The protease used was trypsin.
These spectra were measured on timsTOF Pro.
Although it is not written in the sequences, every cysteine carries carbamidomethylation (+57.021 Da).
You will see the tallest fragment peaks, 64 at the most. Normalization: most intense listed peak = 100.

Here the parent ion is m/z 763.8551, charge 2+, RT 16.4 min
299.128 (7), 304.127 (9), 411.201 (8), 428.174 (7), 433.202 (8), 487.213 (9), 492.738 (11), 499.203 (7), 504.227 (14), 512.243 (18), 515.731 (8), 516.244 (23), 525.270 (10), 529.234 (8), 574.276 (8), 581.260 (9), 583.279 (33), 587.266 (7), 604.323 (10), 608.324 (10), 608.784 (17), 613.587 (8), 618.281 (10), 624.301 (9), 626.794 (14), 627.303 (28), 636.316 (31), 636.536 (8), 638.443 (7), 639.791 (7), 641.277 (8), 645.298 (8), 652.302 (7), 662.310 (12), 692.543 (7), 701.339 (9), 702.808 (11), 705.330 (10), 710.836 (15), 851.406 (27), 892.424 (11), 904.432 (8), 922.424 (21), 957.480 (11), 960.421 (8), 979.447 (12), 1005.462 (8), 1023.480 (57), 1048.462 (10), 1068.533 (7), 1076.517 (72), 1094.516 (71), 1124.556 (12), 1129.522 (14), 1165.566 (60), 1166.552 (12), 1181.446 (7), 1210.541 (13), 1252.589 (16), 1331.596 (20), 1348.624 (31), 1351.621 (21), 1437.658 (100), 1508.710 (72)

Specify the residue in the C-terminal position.
Alanine [A].

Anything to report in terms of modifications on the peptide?
No modifications to list.

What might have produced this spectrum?
SRAYSASQATAASNAA (secure)

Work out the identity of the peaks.
433.202 y5; 487.213 y6-NH3; 512.243 b10²⁺; 574.276 b12-H2O²⁺; 583.279 b12²⁺; 587.266 y7-H2O; 618.281 b13-NH3²⁺; 626.794 b13²⁺; 636.316 b6; 705.330 b7-H2O; 710.836 b15-NH3²⁺; 851.406 b8; 904.432 b9-H2O; 922.424 b9; 1005.462 b10-H2O; 1023.480 b10; 1076.517 b11-H2O; 1094.516 b11; 1165.566 b12; 1252.589 b13; 1348.624 b14-H2O; 1437.658 b15